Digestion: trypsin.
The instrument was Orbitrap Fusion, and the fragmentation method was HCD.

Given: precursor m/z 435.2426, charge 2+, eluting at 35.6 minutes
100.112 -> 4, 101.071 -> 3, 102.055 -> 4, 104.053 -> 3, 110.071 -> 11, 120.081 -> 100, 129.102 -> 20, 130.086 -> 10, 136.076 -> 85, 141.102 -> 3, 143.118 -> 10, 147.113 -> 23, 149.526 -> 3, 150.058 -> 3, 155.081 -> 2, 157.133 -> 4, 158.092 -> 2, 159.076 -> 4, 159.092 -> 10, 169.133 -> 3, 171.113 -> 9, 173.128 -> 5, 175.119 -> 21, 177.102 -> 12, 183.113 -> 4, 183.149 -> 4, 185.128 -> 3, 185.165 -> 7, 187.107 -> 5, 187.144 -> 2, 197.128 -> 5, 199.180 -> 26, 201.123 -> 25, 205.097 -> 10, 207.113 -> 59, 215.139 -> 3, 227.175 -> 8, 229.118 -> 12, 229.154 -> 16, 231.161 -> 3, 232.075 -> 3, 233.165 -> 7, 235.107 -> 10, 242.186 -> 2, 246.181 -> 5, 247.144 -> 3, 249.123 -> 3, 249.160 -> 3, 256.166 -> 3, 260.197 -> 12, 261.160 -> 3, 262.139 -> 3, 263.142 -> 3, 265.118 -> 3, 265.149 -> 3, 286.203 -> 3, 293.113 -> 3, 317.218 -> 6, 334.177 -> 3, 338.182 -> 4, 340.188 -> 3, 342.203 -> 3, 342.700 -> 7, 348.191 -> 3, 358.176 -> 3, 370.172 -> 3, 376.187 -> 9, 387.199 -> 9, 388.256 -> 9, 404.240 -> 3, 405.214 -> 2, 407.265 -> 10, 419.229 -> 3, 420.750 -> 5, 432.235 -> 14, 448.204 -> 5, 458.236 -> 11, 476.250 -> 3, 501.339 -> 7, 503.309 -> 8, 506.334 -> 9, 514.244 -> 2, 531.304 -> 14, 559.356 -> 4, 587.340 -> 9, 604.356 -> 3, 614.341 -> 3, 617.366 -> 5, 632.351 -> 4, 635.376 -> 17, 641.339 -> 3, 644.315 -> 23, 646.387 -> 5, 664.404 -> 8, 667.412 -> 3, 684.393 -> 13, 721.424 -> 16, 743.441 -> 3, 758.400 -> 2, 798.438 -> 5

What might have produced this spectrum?
AYEVFLK
Estimated probability: 0.99

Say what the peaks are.
147.113 -> y1, 260.197 -> y2, 407.265 -> y3, 506.334 -> y4, 635.376 -> y5, 798.438 -> y6, 235.107 -> b2, 129.102 -> y1-H2O, 130.086 -> y1-NH3, 242.186 -> y2-H2O, 617.366 -> y5-H2O, 207.113 -> a2, 358.176 -> int EVF-H2O, 376.187 -> int EVF, 102.055 -> immonium E, 120.081 -> immonium F, 136.076 -> immonium Y

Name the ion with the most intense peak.
The peak at m/z 120.081 comes from immonium F, that is, the immonium ion of phenylalanine.

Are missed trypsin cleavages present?
No missed sites.

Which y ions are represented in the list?
y1, y2, y3, y4, y5 and y6.

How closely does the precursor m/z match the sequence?
With a calculated m/z of 435.2420, the error comes to +1.4 ppm.